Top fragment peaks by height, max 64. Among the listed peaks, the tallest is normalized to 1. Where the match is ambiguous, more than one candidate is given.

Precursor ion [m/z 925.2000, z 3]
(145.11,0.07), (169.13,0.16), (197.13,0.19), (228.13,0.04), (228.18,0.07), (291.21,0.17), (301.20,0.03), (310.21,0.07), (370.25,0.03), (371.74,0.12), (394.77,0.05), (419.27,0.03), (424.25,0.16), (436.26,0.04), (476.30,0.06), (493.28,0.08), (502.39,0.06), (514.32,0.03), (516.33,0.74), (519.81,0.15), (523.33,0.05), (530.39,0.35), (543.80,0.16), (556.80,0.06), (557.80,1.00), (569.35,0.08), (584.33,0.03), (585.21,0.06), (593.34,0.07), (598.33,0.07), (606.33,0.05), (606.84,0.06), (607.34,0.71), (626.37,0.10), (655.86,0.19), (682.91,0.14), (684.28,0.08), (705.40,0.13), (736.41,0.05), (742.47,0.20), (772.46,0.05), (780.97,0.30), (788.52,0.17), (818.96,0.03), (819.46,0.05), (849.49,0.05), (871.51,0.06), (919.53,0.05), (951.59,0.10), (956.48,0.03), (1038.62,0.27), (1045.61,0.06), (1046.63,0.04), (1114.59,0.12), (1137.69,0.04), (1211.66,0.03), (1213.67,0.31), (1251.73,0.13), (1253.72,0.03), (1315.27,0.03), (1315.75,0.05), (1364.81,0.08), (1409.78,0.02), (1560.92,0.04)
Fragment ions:
  291.21 y1 +K[iTRAQ4plex]
  419.27 y2 +Q
  516.33 y3 +P
  788.52 y4 +K[iTRAQ4plex]
  394.77 y4^2+
  951.59 y5 +Y
  476.30 y5^2+
  1038.62 y6 +S
  519.81 y6^2+
  1137.69 y7 +V
  569.35 y7^2+
  1251.73 y8 +N
  626.37 y8^2+
  1364.81 y9 +L
  682.91 y9^2+
  1560.92 y11 +PV
  780.97 y11^2+
  530.39 b2 +[iTRAQ4plex]-LK[iTRAQ4plex]
  742.47 b4 +PD
  371.74 b4^2+
  871.51 b5 +E
  436.26 b5^2+
  493.28 b7^2+ +GG
  1114.59 b8 +E
  557.80 b8^2+
  1213.67 b9 +V
  607.34 b9^2+
  655.86 b10^2+ +P
  1409.78 b11 +V
  705.40 b11^2+
  818.96 b13^2+ +LN
  772.46 y11-NH3^2+
  598.33 b9-H2O^2+
  502.39 a2
  919.53 prec-NH3^3+
  169.13 int VP-CO
  197.13 int VP
  228.13 int LN
  310.21 int PVL
  370.25 int K[iTRAQ4plex]P
  424.25 int PVLN
  523.33 int PVLNV
  585.21 int PDEGGE
  819.46 b13^2+ 13C
Possible identities:
#1 [iTRAQ4plex]-LK[iTRAQ4plex]PDEGGEVPVLNVSYK[iTRAQ4plex]PQK[iTRAQ4plex] (99%)
Molecular formula: C115[13C]12H209N29[15N]4O35
Calculated mass: 2772.5873 Da
Matched intensity: 87%
Cleavages seen: 16 of 19
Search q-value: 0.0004
Protein: ATP-binding cassette sub-family E member 1 (ABCE1, P61221)
Location: 396-415
Species: Homo sapiens
Residues the ladder does not order: L1-K2, P3-D4

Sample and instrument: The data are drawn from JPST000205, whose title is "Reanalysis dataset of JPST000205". Sample species: Homo sapiens. Experimental condition: strain: HCT116; material: cells; health: colorectal cancer; itraq mix: metastatic clone (116, 117) vs non-metastatic parent clone (114, 115). The protease here was trypsin. Measured on LTQ Orbitrap Velos.